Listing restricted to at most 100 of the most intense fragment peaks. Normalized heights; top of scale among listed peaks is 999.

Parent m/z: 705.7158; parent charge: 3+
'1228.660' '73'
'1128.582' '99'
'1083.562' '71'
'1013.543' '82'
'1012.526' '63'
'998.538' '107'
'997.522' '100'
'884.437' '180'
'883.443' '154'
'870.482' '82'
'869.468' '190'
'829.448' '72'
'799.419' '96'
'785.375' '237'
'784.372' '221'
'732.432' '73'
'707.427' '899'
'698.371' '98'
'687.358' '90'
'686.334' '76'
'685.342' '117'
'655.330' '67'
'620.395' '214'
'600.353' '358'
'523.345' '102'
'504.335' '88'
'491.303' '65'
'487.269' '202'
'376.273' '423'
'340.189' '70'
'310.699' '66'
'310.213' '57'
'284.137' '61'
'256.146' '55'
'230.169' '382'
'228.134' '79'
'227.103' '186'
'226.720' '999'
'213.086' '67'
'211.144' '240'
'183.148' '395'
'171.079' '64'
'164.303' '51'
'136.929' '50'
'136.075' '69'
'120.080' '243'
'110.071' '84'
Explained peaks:
- y1+, 376.273
- y2+, 523.345
- y3+, 620.395
- y3++, 310.699
- b3+, 655.330
- b4+, 784.372
- b5+, 883.443
- immonium F, 120.080
- immonium Y, 136.075
- whole tag, 230.169
Call: (+229.16)-DFYEVILQEEPFK(+229.16)
Confidence in the match: 0.99
Alternative assignments: none found
Modified residues: a TMT 6/10/11-plex tag on the N-terminus and a TMT 6/10/11-plex tag on K13
Formula: C95[13C]8H153N17[15N]2O28
Monoisotopic mass: 2114.1342 Da
Mass error: -4.1 ppm
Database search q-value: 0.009
Stretches of unproven order: D1-Y3, I6-E10

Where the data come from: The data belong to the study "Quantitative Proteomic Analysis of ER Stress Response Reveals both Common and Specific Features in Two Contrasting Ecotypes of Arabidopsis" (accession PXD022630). Sample from Arabidopsis thaliana. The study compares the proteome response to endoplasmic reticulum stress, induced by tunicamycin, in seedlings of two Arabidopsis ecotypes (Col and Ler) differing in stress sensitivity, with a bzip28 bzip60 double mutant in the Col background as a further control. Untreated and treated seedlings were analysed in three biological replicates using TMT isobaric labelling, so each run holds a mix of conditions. Conditions of this sample: material: whole seedlings. The digesting enzyme was trypsin. MS2 spectra: HCD, acquired on Q Exactive.